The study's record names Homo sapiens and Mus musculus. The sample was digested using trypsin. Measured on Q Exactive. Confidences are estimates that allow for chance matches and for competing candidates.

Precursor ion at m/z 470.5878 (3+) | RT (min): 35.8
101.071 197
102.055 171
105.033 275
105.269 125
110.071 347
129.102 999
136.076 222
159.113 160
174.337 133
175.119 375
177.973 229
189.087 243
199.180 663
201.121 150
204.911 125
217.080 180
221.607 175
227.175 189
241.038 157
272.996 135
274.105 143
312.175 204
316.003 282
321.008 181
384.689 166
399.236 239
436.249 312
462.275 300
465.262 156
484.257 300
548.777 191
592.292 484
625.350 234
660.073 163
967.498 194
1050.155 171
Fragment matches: 175.119 [y1 +R]; 312.175 [y2 +H]; 625.350 [y5 +NAK]; 967.498 [y9]; 484.257 [y9++]; 548.777 [y10++ +E]; 592.292 [y11++ +S]; 227.175 [b2 +LL]; 199.180 [a2]; 102.055 [immonium E]; 110.071 [immonium H]
Candidate peptides:
- LLSEGADVNAKHR	high
Error: -0.5 ppm
Share of listed intensity explained: 37%
Source protein: Mitochondrial disaggregase (CLPB, Q9H078)
Organism: Homo sapiens
Measured neutral mass: 1408.742 Da
Order not fixed by the main ion series: G5-V8, N9-K11